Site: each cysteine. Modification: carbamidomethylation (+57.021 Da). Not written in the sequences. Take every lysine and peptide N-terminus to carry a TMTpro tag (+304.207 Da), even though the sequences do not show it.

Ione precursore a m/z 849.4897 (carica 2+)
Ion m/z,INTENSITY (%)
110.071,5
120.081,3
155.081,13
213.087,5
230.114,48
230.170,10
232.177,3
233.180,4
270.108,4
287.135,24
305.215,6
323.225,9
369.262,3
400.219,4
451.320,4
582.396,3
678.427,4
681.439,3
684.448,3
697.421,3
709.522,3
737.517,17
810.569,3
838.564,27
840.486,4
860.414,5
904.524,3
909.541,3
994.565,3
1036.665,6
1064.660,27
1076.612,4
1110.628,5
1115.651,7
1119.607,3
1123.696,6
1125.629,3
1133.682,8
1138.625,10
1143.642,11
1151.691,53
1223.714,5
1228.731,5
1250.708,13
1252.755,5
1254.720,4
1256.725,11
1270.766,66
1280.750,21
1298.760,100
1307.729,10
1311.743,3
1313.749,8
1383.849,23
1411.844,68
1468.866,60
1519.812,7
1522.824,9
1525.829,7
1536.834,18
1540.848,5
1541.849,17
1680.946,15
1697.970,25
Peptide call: KTPESFLGPN, 0.99
Elemental formula: C65[13C]14H126N14[15N]4O22
Error: +0.2 ppm
Share of listed intensity explained: 72%
Backbone bonds with an ion: 7 of 9
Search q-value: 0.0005
Cleavage: one end was not made by the enzyme
Order not shown by the fragments: P3-E4, P9-N10
Peak identities: [(120.081, "F immonium"), (155.081, "int GP"), (213.087, "y2-NH3"), (230.114, "y2"), (270.108, "y3-NH3"), (287.135, "y3"), (305.215, "tag ion"), (400.219, "y4"), (697.421, "b7-H2O++"), (709.522, "a1"), (737.517, "b1"), (810.569, "a2"), (838.564, "b2"), (840.486, "p-H2O++"), (860.414, "y8"), (1036.665, "a4"), (1064.660, "b4"), (1123.696, "a5"), (1133.682, "b5-H2O"), (1151.691, "b5"), (1270.766, "a6"), (1280.750, "b6-H2O"), (1298.760, "b6"), (1383.849, "a7"), (1411.844, "b7"), (1468.866, "b8"), (1697.970, "p")]

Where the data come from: Source organism: Rattus norvegicus. Experimental condition: material: hippocampus; time: young adult (8 weeks old at start); tmt mix: ethanol gavage and water gavage rats; fraction: 9. Peptides were produced with trypsin as the protease. These spectra were measured on Q Exactive HF.